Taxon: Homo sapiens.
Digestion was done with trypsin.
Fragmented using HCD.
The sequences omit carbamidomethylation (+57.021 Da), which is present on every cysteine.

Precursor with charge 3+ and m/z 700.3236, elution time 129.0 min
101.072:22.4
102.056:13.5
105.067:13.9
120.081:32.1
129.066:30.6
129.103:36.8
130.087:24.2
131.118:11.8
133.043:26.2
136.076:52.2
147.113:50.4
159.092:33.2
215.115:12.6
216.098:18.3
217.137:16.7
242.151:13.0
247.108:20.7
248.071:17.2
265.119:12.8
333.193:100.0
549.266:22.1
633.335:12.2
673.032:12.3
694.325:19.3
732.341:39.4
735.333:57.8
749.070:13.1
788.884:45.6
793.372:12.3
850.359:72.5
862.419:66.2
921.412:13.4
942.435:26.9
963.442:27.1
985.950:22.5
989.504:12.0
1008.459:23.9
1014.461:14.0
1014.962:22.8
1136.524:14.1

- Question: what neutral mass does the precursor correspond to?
  2097.949 Da, found by subtracting 1.00728 from the m/z and multiplying the difference by 3.

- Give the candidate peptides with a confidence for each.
  AGSCFIRTDQLDGETDWK
Certainty: 99%

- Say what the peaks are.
  a2 = 101.07, immonium E = 102.06, immonium F = 120.08, b2 = 129.07, y1-H2O = 129.10, y1-NH3 = 130.09, immonium C(cam) = 133.04, y1 = 147.11, immonium W = 159.09, b3 = 216.10, int QL = 242.15, int SC = 248.07, y2 = 333.19, y4 = 549.27, precursor-H2O+++ = 694.33, y12++ = 732.34, y6 = 735.33, y13++ = 788.88, y7 = 850.36, y14++ = 862.42, y15++ = 942.44, y8 = 963.44, y16++ = 985.95, b9 = 1008.46, y17++ = 1014.46, y17++ iso1 = 1014.96, b10 = 1136.52

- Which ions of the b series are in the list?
  b2, b3, b9 and b10.

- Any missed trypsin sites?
  1, after R7.

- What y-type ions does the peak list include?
  y1, y2, y4, y6, y7, y8, y12, y13, y14, y15, y16 and y17.

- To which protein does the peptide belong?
  Probable phospholipid-transporting ATPase IIB (ATP9B, O43861), residues 259 to 276.